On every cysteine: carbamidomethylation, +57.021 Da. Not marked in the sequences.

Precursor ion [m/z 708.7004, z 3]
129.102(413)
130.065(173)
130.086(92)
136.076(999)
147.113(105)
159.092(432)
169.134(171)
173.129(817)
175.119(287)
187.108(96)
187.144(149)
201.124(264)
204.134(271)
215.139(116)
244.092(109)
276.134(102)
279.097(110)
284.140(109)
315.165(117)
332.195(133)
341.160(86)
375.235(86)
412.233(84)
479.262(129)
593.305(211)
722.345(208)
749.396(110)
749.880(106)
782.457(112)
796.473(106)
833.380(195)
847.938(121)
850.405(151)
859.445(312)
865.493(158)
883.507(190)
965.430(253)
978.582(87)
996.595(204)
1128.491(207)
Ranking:
  SLGPWKITIYDQENFQGK, probability 0.99
Modified residues: none
Molecular formula: C98H146N24O29
Precursor mass error: +5.0 ppm
Share of listed intensity explained: 82%
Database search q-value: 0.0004
Measured neutral mass: 2123.079 Da
Specificity: one end was not made by the enzyme
Order not shown by the fragments: S1-L2, G3-I7
Labelled peaks: [(129.102, "y1-H2O+"), (130.086, "y1-NH3+"), (136.076, "imm(Y)"), (147.113, "y1+"), (159.092, "imm(W)"), (173.129, "a2+"), (187.108, "y2-NH3+"), (187.144, "internal IT-CO"), (201.124, "b2+"), (204.134, "y2+"), (215.139, "internal IT"), (244.092, "internal DQ"), (276.134, "internal FQ"), (279.097, "internal YD"), (284.140, "internal PW"), (315.165, "y3-NH3+"), (332.195, "y3+"), (341.160, "internal GPW"), (412.233, "internal PWK"), (479.262, "y4+"), (593.305, "y5+"), (722.345, "y6+"), (782.457, "b7+"), (833.380, "y7-NH3+"), (850.405, "y7+"), (865.493, "b8-H2O+"), (883.507, "b8+"), (965.430, "y8+"), (978.582, "b9-H2O+"), (996.595, "b9+"), (1128.491, "y9+")]

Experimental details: Sample organism: Homo sapiens. Proteins were digested with trypsin. How were the spectra acquired? On Q Exactive, using HCD.